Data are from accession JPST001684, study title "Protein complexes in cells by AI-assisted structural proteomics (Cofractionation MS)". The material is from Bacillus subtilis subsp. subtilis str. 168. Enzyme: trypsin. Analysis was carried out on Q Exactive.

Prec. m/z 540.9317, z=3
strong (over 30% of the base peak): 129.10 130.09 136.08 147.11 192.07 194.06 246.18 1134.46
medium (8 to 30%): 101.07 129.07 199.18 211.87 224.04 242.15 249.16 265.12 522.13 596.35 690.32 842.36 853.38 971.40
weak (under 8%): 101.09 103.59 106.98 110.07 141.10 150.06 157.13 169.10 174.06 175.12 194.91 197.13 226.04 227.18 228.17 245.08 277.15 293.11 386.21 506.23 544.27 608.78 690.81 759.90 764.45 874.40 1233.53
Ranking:
1) GAIYEGRPNGMNDVK (confidence 99%)
Mods: none; Molecular formula: C68H109N21O23S; Calculated monoisotopic mass: 1619.7726 Da; Error: +0.4 ppm; Precursor neutral mass: 1619.773 Da; Residues whose order the peaks leave open: G1-A2, G6-R7, P8-D13
Peaks accounted for: 101.07 (a(2)) | 129.07 (b(2)) | 129.10 (y(1)-H2O) | 130.09 (y(1)-NH3) | 136.08 (imm(Y)) | 147.11 (y(1)) | 242.15 (b(3)) | 246.18 (y(2)) | 506.23 (int. YEGR) | 544.27 (y(10)(2+)) | 608.78 (y(11)(2+)) | 690.32 (y(12)(2+)) | 874.40 (y(8))